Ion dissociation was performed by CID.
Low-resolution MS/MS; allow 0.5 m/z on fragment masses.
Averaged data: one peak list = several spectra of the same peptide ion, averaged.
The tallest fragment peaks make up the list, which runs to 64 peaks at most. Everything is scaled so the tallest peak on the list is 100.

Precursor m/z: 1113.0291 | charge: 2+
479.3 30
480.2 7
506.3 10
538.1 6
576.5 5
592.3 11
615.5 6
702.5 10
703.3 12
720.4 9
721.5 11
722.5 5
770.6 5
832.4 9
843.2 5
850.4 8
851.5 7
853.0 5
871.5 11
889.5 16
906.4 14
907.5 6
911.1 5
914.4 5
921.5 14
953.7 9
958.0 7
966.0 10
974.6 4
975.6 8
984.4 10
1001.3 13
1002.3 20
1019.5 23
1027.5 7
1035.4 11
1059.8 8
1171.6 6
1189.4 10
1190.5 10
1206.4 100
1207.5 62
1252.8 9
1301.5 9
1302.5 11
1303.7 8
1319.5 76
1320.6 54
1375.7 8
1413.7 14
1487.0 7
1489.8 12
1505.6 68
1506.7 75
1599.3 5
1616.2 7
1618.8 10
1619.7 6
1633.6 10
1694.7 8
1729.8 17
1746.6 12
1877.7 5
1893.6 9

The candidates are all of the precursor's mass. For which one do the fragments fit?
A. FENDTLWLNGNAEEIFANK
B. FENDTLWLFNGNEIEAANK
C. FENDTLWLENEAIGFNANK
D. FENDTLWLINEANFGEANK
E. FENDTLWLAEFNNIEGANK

Choice A (FENDTLWLNGNAEEIFANK).

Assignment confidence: very high, 99%
Marked peaks: y4 (479.3), y4 iso1 (480.2), b4 (506.3), y5 (592.3), b6-17 (703.3), b6 (720.4), y6 (721.5), y6 iso1 (722.5), y7-18 (832.4), y7 (850.4), b7-17 (889.5), b7 (906.4), b7 iso1 (907.5), y8 (921.5), y17-18(2+) (966.0), b8-18 (1001.3), b8-17 (1002.3), b8 (1019.5), y9 (1035.4), y11 (1206.4), y11 iso1 (1207.5), y12 (1319.5), y12 iso1 (1320.6), b12 (1375.7), y13 (1505.6), y13 iso1 (1506.7), y14 (1618.8), y14 iso1 (1619.7), b14 (1633.6), b15-17 (1729.8), b15 (1746.6), b16 (1893.6)